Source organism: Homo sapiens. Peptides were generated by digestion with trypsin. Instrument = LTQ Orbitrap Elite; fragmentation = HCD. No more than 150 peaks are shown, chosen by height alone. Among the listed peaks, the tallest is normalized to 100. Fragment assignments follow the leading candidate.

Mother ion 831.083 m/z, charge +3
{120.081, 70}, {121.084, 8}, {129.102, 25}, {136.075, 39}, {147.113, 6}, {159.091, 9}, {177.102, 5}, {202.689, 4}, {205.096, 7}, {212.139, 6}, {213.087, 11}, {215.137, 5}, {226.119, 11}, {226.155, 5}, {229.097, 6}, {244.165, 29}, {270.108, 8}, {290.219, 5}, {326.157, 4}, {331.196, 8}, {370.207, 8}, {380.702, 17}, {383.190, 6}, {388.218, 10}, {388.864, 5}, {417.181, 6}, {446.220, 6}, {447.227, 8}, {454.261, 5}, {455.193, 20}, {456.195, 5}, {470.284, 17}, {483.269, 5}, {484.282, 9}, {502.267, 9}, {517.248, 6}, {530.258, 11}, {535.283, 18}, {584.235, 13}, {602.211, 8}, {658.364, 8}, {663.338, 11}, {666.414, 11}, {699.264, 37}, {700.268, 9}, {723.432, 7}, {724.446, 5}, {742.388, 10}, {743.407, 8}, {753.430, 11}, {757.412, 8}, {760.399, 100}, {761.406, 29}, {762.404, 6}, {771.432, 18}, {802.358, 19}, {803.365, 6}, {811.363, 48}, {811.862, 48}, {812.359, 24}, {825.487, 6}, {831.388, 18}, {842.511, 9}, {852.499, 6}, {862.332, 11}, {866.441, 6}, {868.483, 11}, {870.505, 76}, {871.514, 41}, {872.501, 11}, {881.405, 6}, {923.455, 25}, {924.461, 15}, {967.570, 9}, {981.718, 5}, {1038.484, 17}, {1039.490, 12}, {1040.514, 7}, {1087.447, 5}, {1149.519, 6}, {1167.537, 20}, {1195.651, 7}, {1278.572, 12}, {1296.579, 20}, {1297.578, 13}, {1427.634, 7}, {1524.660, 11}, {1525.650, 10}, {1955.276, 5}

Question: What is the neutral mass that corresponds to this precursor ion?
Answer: By the relation M = (m/z − 1.00728) × 3, M is 2490.227 Da.

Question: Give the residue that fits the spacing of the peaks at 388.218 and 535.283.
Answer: Between the peaks lies a gap of 147.065, matching phenylalanine (F), for which the residue mass is 147.068.

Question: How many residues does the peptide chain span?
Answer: Its length is 22 residues.

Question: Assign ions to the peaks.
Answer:
mz,ion
147.11,y(1)+
244.17,y(2)+
331.20,y(3)+
388.22,y(4)+
535.28,y(5)+
663.34,y(6)+
760.40,y(7)+
380.70,y(7)++
923.46,y(8)+
1038.48,y(9)+
1167.54,y(10)+
1296.58,y(11)+
1524.66,y(13)+
811.36,y(14)++
205.10,b(2)+
417.18,b(4)+
530.26,b(5)+
658.36,b(6)+
771.43,b(7)+
870.51,b(8)+
967.57,b(9)+
484.28,b(9)++
1195.65,b(11)+
129.10,y(1)-H2O+
226.16,y(2)-H2O+
370.21,y(4)-H2O+
742.39,y(7)-H2O+
1149.52,y(10)-H2O+
1278.57,y(11)-H2O+
802.36,y(14)-H2O++
753.43,b(7)-H2O+
852.50,b(8)-H2O+
177.10,a(2)+
502.27,a(5)+
842.51,a(8)+
213.09,PD internal
226.12,PQ internal
270.11,GPD internal
383.19,GPDL internal
454.26,PDLK internal
455.19,PPME internal
584.24,PPMEE internal
602.21,PMEED internal
666.41,PDLKLV internal
699.26,PPMEED internal
120.08,Imm-F
136.08,Imm-Y
121.08,Imm-F isotope
456.20,PPME internal isotope
700.27,PPMEED internal isotope
761.41,y(7)+ isotope
762.40,y(7)+ 2nd isotope
811.86,y(14)++ isotope
812.36,y(14)++ 2nd isotope
871.51,b(8)+ isotope
924.46,y(8)+ isotope
1039.49,y(9)+ isotope
1297.58,y(11)+ isotope
1525.65,y(13)+ isotope

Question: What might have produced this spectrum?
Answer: FGPDLKLVPPMEEDYPQFGSPK (prob. 99%)

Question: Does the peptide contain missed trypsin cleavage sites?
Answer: The count is 1, after K6.